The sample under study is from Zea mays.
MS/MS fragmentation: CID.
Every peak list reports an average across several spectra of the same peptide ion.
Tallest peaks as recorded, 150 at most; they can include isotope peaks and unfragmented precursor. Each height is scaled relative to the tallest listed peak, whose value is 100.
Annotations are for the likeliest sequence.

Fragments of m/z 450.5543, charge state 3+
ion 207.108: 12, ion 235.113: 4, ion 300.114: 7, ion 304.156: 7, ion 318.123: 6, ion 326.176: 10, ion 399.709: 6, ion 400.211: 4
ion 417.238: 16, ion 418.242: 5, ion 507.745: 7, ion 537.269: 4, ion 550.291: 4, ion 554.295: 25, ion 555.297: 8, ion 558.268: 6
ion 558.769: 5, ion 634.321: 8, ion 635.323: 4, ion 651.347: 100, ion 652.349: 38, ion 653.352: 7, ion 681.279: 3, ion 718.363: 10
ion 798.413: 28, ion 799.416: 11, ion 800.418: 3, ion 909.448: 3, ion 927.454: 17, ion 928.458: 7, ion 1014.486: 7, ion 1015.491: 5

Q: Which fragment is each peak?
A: y2 +ER at 304.156; y3 +I at 417.238; y4 +H at 554.295; y5 +P at 651.347; y5++ at 326.176; y6 +F at 798.413; y6++ at 399.709; y7 +E at 927.454; y8 +S at 1014.486; y8++ at 507.745; y9++ +T at 558.268; y4-NH3 at 537.269; y5-NH3 at 634.321; y7-H2O at 909.448; b6-H2O at 681.279; a2 at 207.108; int(PH) at 235.113; int(TSE-H2O) at 300.114; int(TSE) at 318.123; y6++ M+1 at 400.211; y3 M+1 at 418.242; y4 M+1 at 555.297; y9++ M+1 at 558.769; y5-NH3 M+1 at 635.323; y5 M+1 at 652.349; y5 M+2 at 653.352; y6 M+1 at 799.416; y6 M+2 at 800.418; y7 M+1 at 928.458; y8 M+1 at 1015.491

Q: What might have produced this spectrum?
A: SFTSEFPHIER
Conf.: 99%

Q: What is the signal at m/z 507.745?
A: At m/z 507.745: y8++, corresponding to the last 8 residues (SEFPHIER), charge 2+.

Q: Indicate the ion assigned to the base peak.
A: m/z 651.347: y5, the last 5 residues (PHIER), charge 1+.

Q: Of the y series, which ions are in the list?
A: y2, y3, y4, y5, y6, y7, y8 and y9.